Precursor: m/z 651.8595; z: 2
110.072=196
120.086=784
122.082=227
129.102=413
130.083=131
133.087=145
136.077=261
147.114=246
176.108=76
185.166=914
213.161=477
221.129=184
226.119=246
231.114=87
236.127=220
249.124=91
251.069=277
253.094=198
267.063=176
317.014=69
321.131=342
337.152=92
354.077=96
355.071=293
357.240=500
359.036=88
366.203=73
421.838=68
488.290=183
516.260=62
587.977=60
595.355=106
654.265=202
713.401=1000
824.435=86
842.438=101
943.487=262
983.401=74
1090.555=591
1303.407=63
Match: LVFTEPQMPIK - 99%
Modifications: none | Elemental formula: C61H99N13O16S | Monoisotopic mass: 1301.7053 Da | Precursor mass error: -0.7 ppm | Intensity explained: 44% | Bond coverage: 6 of 10 | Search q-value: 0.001 | Source protein: Sulfide:quinone oxidoreductase, mitochondrial (GSPATT00026170001, A0EEV6) | Protein positions: 172-182
Fragment ions:
y(1)-H2O: 129.10
y(1): 147.11
a(2): 185.17
b(2): 213.16
y(4): 488.29
y(6): 713.40
y(7)-H2O: 824.44
y(7): 842.44
y(8): 943.49
y(9): 1090.56

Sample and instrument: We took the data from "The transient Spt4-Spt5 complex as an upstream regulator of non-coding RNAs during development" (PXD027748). The biological material was derived from Paramecium tetraurelia. The sample: material: whole-cell extract; time: beginning of sexual cycle (meiosis); medium: WGP medium, then starved; extract: anti-FLAG immunoprecipitate. The digesting enzyme was trypsin. Note that the instrument was Q Exactive.